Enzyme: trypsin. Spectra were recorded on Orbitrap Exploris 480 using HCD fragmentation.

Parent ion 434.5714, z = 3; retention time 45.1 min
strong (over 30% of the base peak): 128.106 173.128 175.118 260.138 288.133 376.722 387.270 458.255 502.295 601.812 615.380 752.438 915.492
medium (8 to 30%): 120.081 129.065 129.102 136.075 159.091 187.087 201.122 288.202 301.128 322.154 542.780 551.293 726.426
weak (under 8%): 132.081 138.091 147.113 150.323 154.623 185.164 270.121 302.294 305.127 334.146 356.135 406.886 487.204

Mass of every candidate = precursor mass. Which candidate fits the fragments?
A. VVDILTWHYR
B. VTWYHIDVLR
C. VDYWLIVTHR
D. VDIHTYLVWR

B

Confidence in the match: almost certain
Marked peaks: 376.722 y6^2+; 752.438 y6; 615.380 y5; 915.492 y7; 458.255 y7^2+; 173.128 a2; 260.138 int(TW-CO); 502.295 y4; 175.118 y1; 601.812 y9^2+; 288.133 int(TW); 387.270 y3; 159.091 imm W; 136.075 imm Y; 551.293 y8^2+; 301.128 int(YH); 542.780 y8-NH3^2+; 201.122 b2; 288.202 y2; 487.204 int(WYH); 270.121 int(TW-H2O)